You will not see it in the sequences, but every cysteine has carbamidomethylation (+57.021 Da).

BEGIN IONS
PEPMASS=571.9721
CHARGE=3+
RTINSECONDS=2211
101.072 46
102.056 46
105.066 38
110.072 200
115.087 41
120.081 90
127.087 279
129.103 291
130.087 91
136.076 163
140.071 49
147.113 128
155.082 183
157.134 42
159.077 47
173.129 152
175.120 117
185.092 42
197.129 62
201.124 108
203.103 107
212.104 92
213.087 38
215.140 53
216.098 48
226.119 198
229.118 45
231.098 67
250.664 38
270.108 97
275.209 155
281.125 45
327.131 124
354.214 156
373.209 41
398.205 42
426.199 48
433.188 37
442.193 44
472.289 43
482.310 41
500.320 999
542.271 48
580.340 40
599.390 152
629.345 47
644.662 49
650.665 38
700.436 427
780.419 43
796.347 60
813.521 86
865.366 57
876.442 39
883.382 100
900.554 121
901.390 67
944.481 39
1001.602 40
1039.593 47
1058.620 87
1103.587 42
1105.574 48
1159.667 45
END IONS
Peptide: GPGDVETGTSITVPQKK, confident
Modified residues: none
Molecular formula: C73H124N20O27
Error: -0.0 ppm
From protein: Putative divalent cation/proton antiporter TMEM165 (TMEM165, Q9HC07)
Position in protein: 212-228
Peak identities: 101.07: imm(Q), 102.06: imm(E), 127.09: a2, 129.10: y1-H2O, 130.09: y1-NH3, 147.11: y1, 155.08: b2, 159.08: TG internal, 173.13: SI-CO internal, 197.13: VP internal, 201.12: SI internal, 203.10: ET-CO internal, 212.10: b3, 213.09: ET-H2O internal, 215.14: IT internal, 226.12: PQ internal, 229.12: VE internal, 231.10: ET internal, 250.66: y4²⁺, 270.11: PGD internal, 275.21: y2, 327.13: b4, 354.21: PQK internal, 398.21: a5, 426.20: b5, 482.31: y4-H2O, 500.32: y4, 580.34: y11²⁺, 599.39: y5, 700.44: y6, 780.42: y15²⁺, 796.35: b9-H2O, 813.52: y7, 883.38: b10-H2O, 900.55: y8, 901.39: b10, 1001.60: y9, 1058.62: y10, 1159.67: y11

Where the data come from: Sample: Homo sapiens. Sample details: material: bladder tissue; method: LC-MS/MS, Q Exactive HF. The spectra were recorded with HCD fragmentation.